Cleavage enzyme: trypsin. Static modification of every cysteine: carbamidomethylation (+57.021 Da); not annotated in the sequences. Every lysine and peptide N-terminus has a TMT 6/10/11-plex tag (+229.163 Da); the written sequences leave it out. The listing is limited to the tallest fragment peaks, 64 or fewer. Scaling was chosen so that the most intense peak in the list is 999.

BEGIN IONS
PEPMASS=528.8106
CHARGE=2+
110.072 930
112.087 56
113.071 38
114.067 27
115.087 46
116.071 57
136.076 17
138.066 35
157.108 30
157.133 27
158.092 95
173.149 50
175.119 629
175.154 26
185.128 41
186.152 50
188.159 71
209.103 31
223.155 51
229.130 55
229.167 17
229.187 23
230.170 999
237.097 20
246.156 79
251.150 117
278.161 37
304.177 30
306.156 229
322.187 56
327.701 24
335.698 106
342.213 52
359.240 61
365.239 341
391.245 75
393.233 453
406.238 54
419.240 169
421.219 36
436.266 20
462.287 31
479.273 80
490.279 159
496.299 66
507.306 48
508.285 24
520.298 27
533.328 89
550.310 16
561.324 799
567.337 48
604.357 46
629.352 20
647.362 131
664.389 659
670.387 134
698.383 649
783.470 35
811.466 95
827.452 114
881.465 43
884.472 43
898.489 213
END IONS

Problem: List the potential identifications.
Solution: YPAHLAR
Probability: 99%
Alternatives: none

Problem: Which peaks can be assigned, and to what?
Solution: 110.072 = immonium H, 112.087 = immonium R-NH3, 136.076 = immonium Y, 157.108 = y_1-H2O, 157.133 = internal LA-CO, 158.092 = y_1-NH3, 175.119 = y_1, 185.128 = internal LA, 209.103 = internal AH, 223.155 = internal HL-CO, 229.130 = y_2-NH3, 230.170 = cleaved tag, 246.156 = y_2, 251.150 = internal HL, 306.156 = internal PAH, 322.187 = internal AHL, 342.213 = y_3-NH3, 359.240 = y_3, 365.239 = a_1, 393.233 = b_1, 406.238 = b_5^2+, 419.240 = internal PAHL, 462.287 = a_2, 479.273 = y_4-NH3, 490.279 = internal PAHLA, 496.299 = y_4, 520.298 = precursor-NH3^2+, 533.328 = a_3, 550.310 = y_5-NH3, 561.324 = b_3, 567.337 = y_5, 647.362 = y_6-NH3, 664.389 = y_6, 670.387 = a_4, 698.383 = b_4, 783.470 = a_5, 811.466 = b_5

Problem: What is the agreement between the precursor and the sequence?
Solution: Using the theoretical m/z of 528.8112, one obtains an error of -1.2 ppm.

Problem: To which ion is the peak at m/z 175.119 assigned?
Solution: m/z 175.119 is labelled y_1, which refers to the last residue (R), charge 1+.

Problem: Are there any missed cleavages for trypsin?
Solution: No, none.